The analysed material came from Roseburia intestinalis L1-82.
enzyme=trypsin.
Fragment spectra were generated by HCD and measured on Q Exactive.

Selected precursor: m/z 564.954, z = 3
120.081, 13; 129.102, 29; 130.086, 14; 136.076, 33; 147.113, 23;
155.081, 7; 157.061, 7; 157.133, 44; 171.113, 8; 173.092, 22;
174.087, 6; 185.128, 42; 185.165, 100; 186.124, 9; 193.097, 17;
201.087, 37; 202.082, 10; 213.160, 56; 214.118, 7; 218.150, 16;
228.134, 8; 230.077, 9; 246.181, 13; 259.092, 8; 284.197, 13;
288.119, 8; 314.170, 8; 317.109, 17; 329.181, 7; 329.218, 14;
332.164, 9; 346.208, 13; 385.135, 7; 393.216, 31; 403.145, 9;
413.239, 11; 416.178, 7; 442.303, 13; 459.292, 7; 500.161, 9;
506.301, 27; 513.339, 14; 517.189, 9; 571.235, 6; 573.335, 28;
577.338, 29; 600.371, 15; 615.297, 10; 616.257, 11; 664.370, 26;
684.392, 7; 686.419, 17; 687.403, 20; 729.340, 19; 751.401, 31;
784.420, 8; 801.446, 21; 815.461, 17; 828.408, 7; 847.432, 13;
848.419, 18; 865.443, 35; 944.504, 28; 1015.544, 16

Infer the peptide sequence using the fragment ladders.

For precursor m/z 564.954 and charge 3+: neutral mass 1691.840 Da.

Stepping through the y ions from the C-terminus, beginning from water plus a proton (19.018):
y1 147.113: +128.095 = K
y2 246.181: +99.068 = V
y3 393.216: +147.035 = M(+15.99)
y4 506.301: +113.085 = L/I
y5 577.338: +71.037 = A
y6 664.370: +87.032 = S
y7 751.401: +87.031 = S
y8 865.443: +114.042 = N
Difference between MH+ and the last y ion: 827.40 = a gap that this step does not resolve

b series, read from the N-terminus, starting from a proton (1.007):
b2 213.160: +212.153 = a gap (could be L/I + V, in either order)
b3 284.197: +71.037 = A
b4 413.239: +129.042 = E
b6 615.297: +202.058 = a gap (could be A + M, or D + S, in either order)
b7 729.340: +114.043 = N
b8 828.408: +99.068 = V

Sequence with mass gaps: [212.153 Da]AE[202.058 Da]NVNSSALM[Oxidation]VK. L is written for L/I.

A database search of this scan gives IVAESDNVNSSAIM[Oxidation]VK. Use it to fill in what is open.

212.153 = IV (calculated 212.152)
202.058 = SD (calculated 202.059)
The whole peptide comes to 1691.840 Da, against 1691.840 measured.

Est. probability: 99%
Fragment matches:
  129.102 y1-H2O
  130.086 y1-NH3
  147.113 y1
  157.133 internal AI-CO
  171.113 internal VA
  173.092 internal AE-CO
  174.087 internal NS-CO
  185.128 internal AI
  185.165 a2
  186.124 internal NV-CO
  201.087 internal AE
  202.082 internal NS
  213.160 b2
  214.118 internal NV
  230.077 internal DN
  246.181 y2
  284.197 b3
  288.119 internal AES
  317.109 internal SDN
  329.218 y3-CH4SO
  332.164 internal AIM[Oxidation]
  393.216 y3
  403.145 internal AESD
  413.239 b4
  416.178 internal SDNV
  442.303 y4-CH4SO
  506.301 y4
  513.339 y5-CH4SO
  577.338 y5
  600.371 y6-CH4SO
  615.297 b6
  664.370 y6
  687.403 y7-CH4SO
  729.340 b7
  751.401 y7
  801.446 y8-CH4SO
  828.408 b8
  847.432 y8-H2O
  848.419 y8-NH3
  865.443 y8